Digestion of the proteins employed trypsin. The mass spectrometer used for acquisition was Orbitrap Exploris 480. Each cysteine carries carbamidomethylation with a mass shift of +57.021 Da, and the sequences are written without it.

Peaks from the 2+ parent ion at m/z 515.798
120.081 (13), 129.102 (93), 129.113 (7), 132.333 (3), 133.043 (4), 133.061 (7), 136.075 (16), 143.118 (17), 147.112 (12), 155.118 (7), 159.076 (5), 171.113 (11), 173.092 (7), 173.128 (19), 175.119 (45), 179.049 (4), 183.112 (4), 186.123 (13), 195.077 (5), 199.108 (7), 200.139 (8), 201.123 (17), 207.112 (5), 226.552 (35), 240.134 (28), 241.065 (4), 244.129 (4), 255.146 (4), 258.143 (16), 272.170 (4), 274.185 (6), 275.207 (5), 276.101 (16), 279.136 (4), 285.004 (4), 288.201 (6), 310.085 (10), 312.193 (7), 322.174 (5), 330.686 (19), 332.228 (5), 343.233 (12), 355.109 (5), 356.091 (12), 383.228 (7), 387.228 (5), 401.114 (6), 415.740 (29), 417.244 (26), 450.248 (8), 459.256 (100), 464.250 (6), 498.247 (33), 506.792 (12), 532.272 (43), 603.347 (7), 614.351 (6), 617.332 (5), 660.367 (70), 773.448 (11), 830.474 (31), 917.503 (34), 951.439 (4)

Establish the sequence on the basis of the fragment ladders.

Precursor m/z = 515.798, charge = 2+, neutral mass = 1029.581 Da.

y ions read from the C-terminal end; the starting point is water plus a proton (19.018):
y1 175.119: +156.101 = R
y3 417.244: +242.125 = perhaps E + L/I, or K + N (order unknown)
y4 532.272: +115.028 = D
y5 660.367: +128.095 = K
y6 773.448: +113.081 = L/I
y7 830.474: +57.026 = G
y8 917.503: +87.029 = S
Beyond the last y ion, up to the whole peptide (MH+): 113.09 = L/I

For the b series, read from the N-terminus and start from a proton (1.007):
b2 201.123: +200.116 = perhaps L/I + S, or T + V (order unknown)
b3 258.143: +57.020 = G
b? 614.351: +356.208 = unidentified residues
From the last b ion to the whole peptide (MH+, less water): 398.23 = unidentified residues

Reading, N- to C-terminus: LSGLKD(242.125 Da)R (unresolved stretches are given as masses). Mass does not tell L from I, so L stands for either.

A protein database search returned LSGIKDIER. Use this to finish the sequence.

IE accounts for the 242.125 gap (calc. 242.127).
Calculated mass 1029.582 Da; observed 1029.581 Da.

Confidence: very high, 99%
Matched peaks: y(1) = 175.119, y(3) = 417.244, y(4) = 532.272, y(5) = 660.367, y(5)(2+) = 330.686, y(6) = 773.448, y(6)(2+) = 387.228, y(7) = 830.474, y(7)(2+) = 415.740, y(8) = 917.503, y(8)(2+) = 459.256, b(2) = 201.123, b(3) = 258.143, b(6) = 614.351, y(5)-NH3(2+) = 322.174, y(8)-H2O(2+) = 450.248, b(2)-H2O = 183.112, b(3)-H2O = 240.134, a(2) = 173.128, precursor-H2O(2+) = 506.792, internal-GI-CO = 143.118, internal-GI = 171.113, internal-KD = 244.129, immonium R = 129.113